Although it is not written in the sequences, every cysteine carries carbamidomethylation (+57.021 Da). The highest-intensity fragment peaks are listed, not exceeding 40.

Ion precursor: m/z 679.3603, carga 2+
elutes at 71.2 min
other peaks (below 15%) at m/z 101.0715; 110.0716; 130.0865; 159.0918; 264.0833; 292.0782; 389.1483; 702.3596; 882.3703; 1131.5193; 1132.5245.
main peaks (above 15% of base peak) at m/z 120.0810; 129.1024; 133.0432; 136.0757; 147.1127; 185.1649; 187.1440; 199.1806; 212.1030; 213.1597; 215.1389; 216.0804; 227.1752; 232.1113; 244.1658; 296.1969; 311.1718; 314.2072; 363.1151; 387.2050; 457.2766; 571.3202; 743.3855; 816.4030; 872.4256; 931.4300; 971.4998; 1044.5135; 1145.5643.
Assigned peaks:
  147.1127 y1+ +K
  457.2766 y4+ +PNV
  571.3202 y5+ +N
  702.3596 y6+ +M
  816.4030 y7+ +N
  931.4300 y8+ +D
  1044.5135 y9+ +L
  1145.5643 y10+ +T
  213.1597 b2+ +VL
  314.2072 b3+ +T
  129.1024 y1-H2O+
  130.0865 y1-NH3+
  296.1969 b3-H2O+
  185.1649 a2+
  187.1440 int(LT-CO)
  212.1030 int(NP)
  215.1389 int(LT)
  311.1718 int(PNV)
Best candidate: VLTLDNMNPNVK [99%]
Mods: none | Calculated monoisotopic mass: 1356.7071 Da | Explained intensity: 60% | Cleavages seen: 8 of 11 | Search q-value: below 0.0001 | Measured neutral mass: 1356.706 Da | Residues the ladder does not order: V1-L2, P9-V11

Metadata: Species: Dicentrarchus labrax. Sample conditions: material: liver; time: 85 days of feeding. Digestion: trypsin. MS instrument: Q Exactive.